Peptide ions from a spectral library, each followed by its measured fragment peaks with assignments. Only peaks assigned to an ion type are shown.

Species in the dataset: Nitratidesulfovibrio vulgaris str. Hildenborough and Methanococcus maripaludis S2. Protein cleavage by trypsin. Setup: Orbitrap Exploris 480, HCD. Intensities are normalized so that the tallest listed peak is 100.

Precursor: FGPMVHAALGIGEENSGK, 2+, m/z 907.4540
(110.072,8) <immonium H>
(129.103,13) <y(1)-H2O>
(130.087,5) <y(1)-NH3>
(147.113,8) <y(1)>
(204.135,16) <y(2)>
(209.104,6) <int. HA>
(229.101,7) <int. PM>
(286.122,4) <int. GPM>
(291.168,18) <y(3)>
(302.151,17) <b(3)>
(328.170,5) <int. PMV>
(385.191,7) <int. GPMV>
(388.184,4) <y(4)-NH3>
(405.208,26) <y(4)>
(433.192,18) <b(4)>
(504.266,28) <a(5)>
(532.261,23) <b(5)>
(534.254,15) <y(5)>
(536.268,4) <int. PMVHA>
(641.326,18) <a(6)>
(641.826,27) <y(13)^2>
(663.296,5) <y(6)>
(669.320,41) <b(6)>
(691.358,7) <y(14)^2>
(703.293,4) <y(7)-NH3>
(712.362,11) <a(7)>
(720.316,40) <y(7)>
(740.358,37) <b(7)>
(783.399,6) <a(8)>
(805.407,38) <y(16)^2>
(811.395,31) <b(8)>
(833.405,11) <y(8)>
(833.919,17) <y(17)^2>
(873.404,5) <y(9)-NH3>
(890.425,59) <y(9)>
(896.485,5) <a(9)>
(898.453,18) <parent-H2O^2>
(898.946,23) <parent-NH3^2>
(924.479,33) <b(9)>
(981.503,16) <b(10)>
(1003.510,34) <y(10)>
(1066.592,4) <a(11)>
(1074.547,56) <y(11)>
(1094.586,23) <b(11)>
(1145.585,63) <y(12)>
(1151.602,5) <b(12)>
(1264.630,7) <y(13)-H2O>
(1280.656,9) <b(13)>
(1282.644,100) <y(13)>
(1381.711,15) <y(14)>
(1409.704,8) <b(14)>
(1512.760,4) <y(15)>
(1523.738,6) <b(15)>
(1610.778,4) <b(16)>
ID confidence: 0.99

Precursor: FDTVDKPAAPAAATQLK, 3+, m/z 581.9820
(120.081,84) <immonium F>
(129.102,29) <y(1)-H2O>
(141.102,18) <int. PA-CO>
(147.113,10) <y(1)>
(169.097,23) <int. PA>
(173.129,7) <int. TV-CO>
(201.125,5) <int. TV>
(230.114,4) <int. TQ>
(235.108,32) <a(2)>
(240.134,18) <int. PAA>
(244.130,21) <int. DK>
(260.198,8) <y(2)>
(263.103,42) <b(2)>
(298.143,5) <int. DTV-H2O>
(311.173,4) <int. AAPA>
(316.152,5) <int. DTV>
(346.141,10) <b(3)-H2O>
(364.148,14) <b(3)>
(368.232,14) <int. KPAA>
(388.257,5) <y(3)>
(400.238,100) <y(8)^2>
(412.219,4) <int. DKPA>
(445.210,7) <b(4)-H2O>
(464.234,4) <b(9)-H2O^2>
(489.306,16) <y(4)>
(519.801,8) <y(11)^2>
(540.278,9) <int. PAAATQ>
(560.239,5) <b(5)-H2O>
(560.339,24) <y(5)>
(578.245,7) <b(5)>
(631.378,66) <y(6)>
(641.368,10) <y(13)^2>
(690.897,4) <y(14)^2>
(702.417,62) <y(7)>
(741.423,22) <y(15)^2>
(798.934,19) <y(16)^2>
(799.468,77) <y(8)>
(856.427,4) <b(8)-H2O>
(870.505,10) <y(9)>
(874.433,6) <b(8)>
(917.481,4) <a(9)>
(927.455,11) <b(9)-H2O>
(941.538,5) <y(10)>
(945.469,32) <b(9)>
(1038.597,58) <y(11)>
ID confidence: 0.99

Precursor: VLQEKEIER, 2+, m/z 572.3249
(101.072,23) <immonium Q>
(101.108,16) <immonium K>
(175.121,36) <y(1)>
(185.166,87) <a(2)>
(213.162,41) <b(2)>
(417.250,21) <y(3)>
(457.240,69) <y(7)-H2O^2>
(457.735,66) <y(7)-NH3^2>
(466.253,35) <y(7)^2>
(522.790,91) <y(8)^2>
(546.298,29) <y(4)>
(674.387,35) <y(5)>
(786.408,21) <y(6)-NH3>
(803.427,80) <y(6)>
(914.470,18) <y(7)-NH3>
(931.487,100) <y(7)>
ID confidence: 0.99

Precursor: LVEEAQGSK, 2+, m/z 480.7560
(101.072,1) <immonium Q>
(102.056,1) <immonium E>
(129.102,6) <y(1)-H2O>
(147.114,3) <y(1)>
(185.166,69) <a(2)>
(200.104,5) <int. AQ>
(201.125,2) <int. VE-CO>
(213.161,20) <b(2)>
(229.120,3) <int. VE>
(234.148,2) <y(2)>
(241.084,2) <int. EE-H2O>
(259.095,2) <int. EE>
(291.168,11) <y(3)>
(311.138,1) <int. EAQ-H2O>
(329.148,1) <int. EAQ>
(342.207,2) <b(3)>
(401.218,2) <y(4)-H2O>
(402.200,4) <y(4)-NH3>
(419.228,6) <y(4)>
(473.233,1) <y(5)-NH3>
(490.264,15) <y(5)>
(601.295,2) <y(6)-H2O>
(619.307,18) <y(6)>
(730.340,18) <y(7)-H2O>
(731.333,5) <y(7)-NH3>
(748.350,100) <y(7)>
(829.413,1) <y(8)-H2O>
(847.421,21) <y(8)>
ID confidence: 0.99

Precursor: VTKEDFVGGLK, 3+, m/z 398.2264
(120.081,27) <immonium F>
(129.103,74) <y(1)-H2O>
(130.087,15) <y(1)-NH3>
(147.113,33) <y(1)>
(173.129,8) <a(2)>
(201.124,6) <b(2)>
(212.141,4) <int. TK-H2O>
(214.119,3) <int. VGG>
(228.136,4) <int. GGL>
(230.151,12) <int. TK>
(240.135,3) <int. KE-H2O>
(258.146,3) <int. KE>
(260.198,10) <y(2)>
(287.149,4) <b(5)^2>
(299.207,3) <y(3)-H2O>
(317.220,11) <y(3)>
(359.196,4) <int. TKE>
(373.174,4) <int. KED>
(374.241,100) <y(4)>
(392.146,5) <int. EDF>
(458.267,3) <b(4)>
(473.310,25) <y(5)>
(488.262,5) <y(9)-NH3^2>
(496.777,15) <y(9)^2>
(520.241,10) <int. KEDF>
(538.300,5) <y(10)-H2O^2>
(538.790,3) <y(10)-NH3^2>
(547.301,23) <y(10)^2>
(555.278,3) <b(5)-H2O>
(573.290,13) <b(5)>
(620.379,11) <y(6)>
(692.363,8) <a(6)>
(702.349,7) <b(6)-H2O>
(720.359,26) <b(6)>
(735.408,16) <y(7)>
(846.434,7) <y(8)-H2O>
(864.450,58) <y(8)>
ID confidence: 0.99

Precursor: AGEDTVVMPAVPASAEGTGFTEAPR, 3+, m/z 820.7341
(120.081,20) <immonium F>
(141.103,23) <int. PA-CO>
(169.098,64) <int. PA>
(175.120,18) <y(1)>
(238.120,18) <int. PAS-H2O>
(256.130,21) <int. PAS>
(268.167,36) <int. PAV>
(272.173,30) <y(2)>
(300.138,12) <int. MPA>
(327.170,11) <int. PASA>
(343.211,27) <y(3)>
(373.137,16) <b(4)>
(378.168,25) <int. FTE>
(399.208,18) <int. VMPA>
(474.183,13) <b(5)>
(555.242,29) <b(6)-H2O>
(654.314,24) <b(7)-H2O>
(672.323,43) <b(7)>
(686.831,34) <y(14)-H2O^2>
(695.837,86) <y(14)^2>
(720.371,31) <y(6)>
(745.371,9) <y(15)^2>
(777.394,75) <y(7)>
(785.353,20) <b(8)-H2O>
(803.365,46) <b(8)>
(829.418,16) <y(17)^2>
(878.445,36) <y(8)>
(917.452,11) <y(9)-H2O>
(935.463,100) <y(9)>
(971.453,26) <b(10)>
(1046.495,13) <y(10)-H2O>
(1052.517,9) <b(11)-H2O>
(1064.508,54) <y(10)>
(1070.524,35) <b(11)>
(1135.541,21) <y(11)>
(1222.578,33) <y(12)>
(1293.610,14) <y(13)>
(1372.656,24) <y(14)-H2O>
(1390.669,74) <y(14)>
ID confidence: 0.99